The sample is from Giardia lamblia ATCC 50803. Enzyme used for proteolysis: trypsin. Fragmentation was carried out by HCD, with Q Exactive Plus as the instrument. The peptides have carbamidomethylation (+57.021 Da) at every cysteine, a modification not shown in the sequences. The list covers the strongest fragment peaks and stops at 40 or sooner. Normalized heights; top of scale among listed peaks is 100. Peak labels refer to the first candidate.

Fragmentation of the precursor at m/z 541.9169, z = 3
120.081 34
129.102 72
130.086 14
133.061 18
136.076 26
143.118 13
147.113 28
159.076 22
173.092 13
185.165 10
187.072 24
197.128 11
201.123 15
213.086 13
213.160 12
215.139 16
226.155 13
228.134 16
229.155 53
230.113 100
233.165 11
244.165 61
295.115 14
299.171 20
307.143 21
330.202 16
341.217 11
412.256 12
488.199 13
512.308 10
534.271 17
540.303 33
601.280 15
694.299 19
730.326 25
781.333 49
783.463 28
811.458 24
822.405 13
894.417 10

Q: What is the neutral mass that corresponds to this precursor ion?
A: Subtract 1.00728 from the m/z and multiply the result by 3: 1622.729 Da.

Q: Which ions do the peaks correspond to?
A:
ion	m/z
y1	147.113
y2	307.143
y4	534.271
y5	694.299
y6	781.333
y7	894.417
b4	488.199
b5	601.280
b6	730.326
y1-H2O	129.102
y1-NH3	130.086

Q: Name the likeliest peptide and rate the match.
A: DKDELEISCNLCK
ID confidence: firm

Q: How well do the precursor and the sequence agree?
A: Since the calculated m/z is 541.9166, the error works out to +0.5 ppm.

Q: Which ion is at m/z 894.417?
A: What appears at m/z 894.417 is y7, namely the last 7 residues (ISCNLCK), charge 1+.